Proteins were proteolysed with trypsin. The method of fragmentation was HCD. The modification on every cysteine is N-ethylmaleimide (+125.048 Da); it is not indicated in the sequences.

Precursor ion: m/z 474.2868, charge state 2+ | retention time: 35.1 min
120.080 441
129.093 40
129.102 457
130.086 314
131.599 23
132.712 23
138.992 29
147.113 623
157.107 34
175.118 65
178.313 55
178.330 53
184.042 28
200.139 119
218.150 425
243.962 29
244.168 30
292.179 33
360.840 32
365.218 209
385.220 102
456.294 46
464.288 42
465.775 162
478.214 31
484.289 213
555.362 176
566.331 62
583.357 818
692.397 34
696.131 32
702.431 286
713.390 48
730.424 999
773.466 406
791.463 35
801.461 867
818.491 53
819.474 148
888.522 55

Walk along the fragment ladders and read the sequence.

The precursor is at m/z 474.2868, its charge is 2+, and its neutral mass is 946.559 Da.

y ladder from the C-terminus, baseline water + proton = 19.018:
y1 147.113: +128.095 = K
y2 218.150: +71.037 = A
y3 365.218: +147.068 = F
y4 464.288: +99.070 = V
y6 692.397: +228.109 = a gap that could be D + L/I, or E + V, or M + P
y7 791.463: +99.066 = V
The last y ion falls 156.10 short of MH+, which corresponds to R

Series: b; read from: N-terminus; start: a proton (1.007):
b(n) 385.220: +384.213 = a gap, left open
b(n) 484.289: +99.069 = V
b(n) 583.357: +99.068 = V
b(n) 730.424: +147.067 = F
b(n) 801.461: +71.037 = A
The whole peptide (MH+ - H2O) lies 128.09 above the last b ion, matching K

Joining the ladders at b 385.220 and y 692.397: 129.04 = E

Matched to RVEVVFAK, 946.560 Da calc.

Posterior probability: 0.99
Fragment annotation:
  120.080 imm F
  129.102 y1-H2O
  130.086 y1-NH3
  147.113 y1
  200.139 y2-H2O
  218.150 y2
  292.179 b5++
  365.218 y3
  385.220 b3
  456.294 a4
  464.288 y4
  465.775 prec-NH3++
  484.289 b4
  555.362 a5
  566.331 b5-NH3
  583.357 b5
  692.397 y6
  702.431 a6
  730.424 b6
  773.466 a7
  791.463 y7
  801.461 b7